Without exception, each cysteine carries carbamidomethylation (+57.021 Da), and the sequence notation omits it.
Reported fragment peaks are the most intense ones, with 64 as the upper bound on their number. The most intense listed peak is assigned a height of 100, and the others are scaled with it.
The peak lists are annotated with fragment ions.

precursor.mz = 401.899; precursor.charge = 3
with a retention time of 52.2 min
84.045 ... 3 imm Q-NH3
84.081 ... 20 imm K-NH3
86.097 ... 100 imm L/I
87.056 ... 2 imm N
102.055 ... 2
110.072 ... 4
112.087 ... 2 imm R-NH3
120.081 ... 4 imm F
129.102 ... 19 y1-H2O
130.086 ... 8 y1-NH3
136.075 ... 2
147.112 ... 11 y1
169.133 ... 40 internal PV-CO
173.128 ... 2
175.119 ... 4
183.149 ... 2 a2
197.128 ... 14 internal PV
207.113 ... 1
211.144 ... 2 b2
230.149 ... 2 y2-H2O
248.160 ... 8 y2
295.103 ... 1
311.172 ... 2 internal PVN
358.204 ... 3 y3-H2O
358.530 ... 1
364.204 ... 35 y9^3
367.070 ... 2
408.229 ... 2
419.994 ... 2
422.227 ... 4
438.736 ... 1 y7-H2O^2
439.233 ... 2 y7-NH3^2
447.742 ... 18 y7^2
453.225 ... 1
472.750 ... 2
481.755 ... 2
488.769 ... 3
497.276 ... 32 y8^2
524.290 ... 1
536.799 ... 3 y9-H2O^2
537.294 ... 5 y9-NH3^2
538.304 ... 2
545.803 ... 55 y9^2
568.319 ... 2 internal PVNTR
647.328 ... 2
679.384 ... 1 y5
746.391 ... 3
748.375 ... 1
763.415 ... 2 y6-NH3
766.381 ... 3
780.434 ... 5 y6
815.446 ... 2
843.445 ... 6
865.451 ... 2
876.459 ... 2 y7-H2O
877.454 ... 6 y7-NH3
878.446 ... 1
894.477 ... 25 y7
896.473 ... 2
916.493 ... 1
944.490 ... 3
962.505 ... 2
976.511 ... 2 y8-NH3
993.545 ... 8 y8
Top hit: IPVNTRFQTK
Assignment confidence: 99%
Lower-ranked matches: n/a
PTMs: none
Chemical formula: C54H90N16O15
Calculated monoisotopic mass: 1202.6772 Da
Intensity explained: 87%
Source protein: Dihydrolipoyl dehydrogenase, mitochondrial (DLD, P09622)
Protein positions: 337-346
Species: Homo sapiens
Precursor neutral mass: 1202.675 Da
Order not fixed by the main ion series: R6-Q8

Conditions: Species listed for the study: Homo sapiens and Mus musculus. Protease: trypsin. The peptides were measured on Q Exactive.